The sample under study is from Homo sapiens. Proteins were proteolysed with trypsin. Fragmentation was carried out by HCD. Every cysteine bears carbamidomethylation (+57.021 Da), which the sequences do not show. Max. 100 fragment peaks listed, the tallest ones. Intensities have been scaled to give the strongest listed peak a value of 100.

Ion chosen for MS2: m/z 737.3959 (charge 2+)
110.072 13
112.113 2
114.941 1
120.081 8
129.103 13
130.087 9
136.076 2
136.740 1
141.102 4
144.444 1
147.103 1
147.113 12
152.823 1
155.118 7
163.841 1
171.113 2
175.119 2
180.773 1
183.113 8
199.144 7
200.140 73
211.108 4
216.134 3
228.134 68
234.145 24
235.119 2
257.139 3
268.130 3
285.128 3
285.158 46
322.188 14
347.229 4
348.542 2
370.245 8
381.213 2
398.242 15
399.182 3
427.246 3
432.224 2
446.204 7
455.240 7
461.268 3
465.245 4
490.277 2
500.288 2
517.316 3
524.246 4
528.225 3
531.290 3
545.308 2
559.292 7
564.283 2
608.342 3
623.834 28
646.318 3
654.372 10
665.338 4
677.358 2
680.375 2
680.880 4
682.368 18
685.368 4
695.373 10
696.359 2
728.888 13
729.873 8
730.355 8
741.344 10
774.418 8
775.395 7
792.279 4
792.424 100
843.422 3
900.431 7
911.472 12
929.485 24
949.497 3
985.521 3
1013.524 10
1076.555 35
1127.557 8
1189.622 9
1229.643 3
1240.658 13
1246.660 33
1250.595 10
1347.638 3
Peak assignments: 110.072: imm(H) | 120.081: imm(F) | 129.103: y1-H2O | 130.087: y1-NH3 | 147.113: y1 | 171.113: internal IG | 200.140: a2 | 211.108: b2-NH3 | 216.134: y2-H2O | 228.134: b2 | 234.145: y2 | 235.119: internal HP | 268.130: b3-NH3 | 285.158: b3 | 347.229: y3 | 370.245: a4 | 381.213: b4-NH3 | 398.242: b4 | 446.204: internal PSFN | 455.240: internal GIFH | 461.268: y4 | 465.245: y8 2+ | 517.316: a5 | 545.308: b5 | 559.292: internal PSFNL | 564.283: b10 2+ | 608.342: y5 | 623.834: y11 2+ | 646.318: internal PSFNLS | 654.372: a6 | 665.338: b6-NH3 | 677.358: y6-H2O | 680.375: y12 2+ | 682.368: b6 | 695.373: y6 | 728.888: parent-NH3 2+ | 774.418: y7-H2O | 775.395: y7-NH3 | 792.424: y7 | 911.472: y8-H2O | 929.485: y8 | 985.521: a9 | 1013.524: b9 | 1076.555: y9 | 1127.557: b10 | 1229.643: y11-NH3 | 1240.658: b11 | 1246.660: y11
Top candidate: NIGIFHPSFNLSK, 99%
Theoretical neutral mass: 1472.7776 Da
From protein: 1-acylglycerol-3-phosphate O-acyltransferase PNPLA3 (PNPLA3, Q9NST1)
Location: 80-92
Order taken from the database: none